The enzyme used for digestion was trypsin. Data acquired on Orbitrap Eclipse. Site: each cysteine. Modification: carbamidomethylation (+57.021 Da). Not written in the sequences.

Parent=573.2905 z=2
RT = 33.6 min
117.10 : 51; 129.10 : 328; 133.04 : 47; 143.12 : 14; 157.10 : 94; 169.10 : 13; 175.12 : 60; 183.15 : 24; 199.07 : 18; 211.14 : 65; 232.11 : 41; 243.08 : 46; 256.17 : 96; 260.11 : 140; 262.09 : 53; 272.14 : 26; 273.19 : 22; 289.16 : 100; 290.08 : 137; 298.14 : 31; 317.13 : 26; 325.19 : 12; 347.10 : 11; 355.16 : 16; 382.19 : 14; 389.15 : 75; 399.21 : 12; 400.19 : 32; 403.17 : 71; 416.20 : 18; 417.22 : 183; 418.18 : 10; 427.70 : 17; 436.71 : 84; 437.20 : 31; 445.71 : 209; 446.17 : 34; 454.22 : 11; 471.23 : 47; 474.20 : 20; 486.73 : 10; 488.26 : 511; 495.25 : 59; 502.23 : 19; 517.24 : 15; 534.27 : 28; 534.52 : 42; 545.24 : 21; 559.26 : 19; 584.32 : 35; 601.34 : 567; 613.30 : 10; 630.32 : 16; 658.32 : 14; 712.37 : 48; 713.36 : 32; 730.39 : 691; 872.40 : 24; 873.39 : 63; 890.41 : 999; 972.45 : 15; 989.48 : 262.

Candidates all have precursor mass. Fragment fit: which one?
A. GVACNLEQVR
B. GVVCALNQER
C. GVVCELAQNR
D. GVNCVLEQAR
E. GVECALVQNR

C, peptide GVVCELAQNR.

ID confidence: firm, 99%
Assignments:
| m/z | ion |
|---|---|
| 175.12 | y_1 |
| 289.16 | y_2 |
| 417.22 | y_3 |
| 488.26 | y_4 |
| 601.34 | y_5 |
| 730.39 | y_6 |
| 890.41 | y_7 |
| 445.71 | y_7++ |
| 989.48 | y_8 |
| 495.25 | y_8++ |
| 157.10 | b_2 |
| 256.17 | b_3 |
| 416.20 | b_4 |
| 545.24 | b_5 |
| 658.32 | b_6 |
| 272.14 | y_2-NH3 |
| 400.19 | y_3-NH3 |
| 471.23 | y_4-NH3 |
| 584.32 | y_5-NH3 |
| 712.37 | y_6-H2O |
| 713.36 | y_6-NH3 |
| 872.40 | y_7-H2O |
| 873.39 | y_7-NH3 |
| 436.71 | y_7-H2O++ |
| 437.20 | y_7-NH3++ |
| 972.45 | y_8-NH3 |
| 486.73 | y_8-NH3++ |
| 129.10 | a_2 |
| 517.24 | a_5 |
| 232.11 | int(VC-CO) |
| 260.11 | int(VC) |
| 262.09 | int(CE-CO) |
| 290.08 | int(CE) |
| 389.15 | int(VCE) |
| 403.17 | int(CEL) |
| 474.20 | int(CELA) |
| 502.23 | int(VCEL) |
| 133.04 | immonium C(cam) |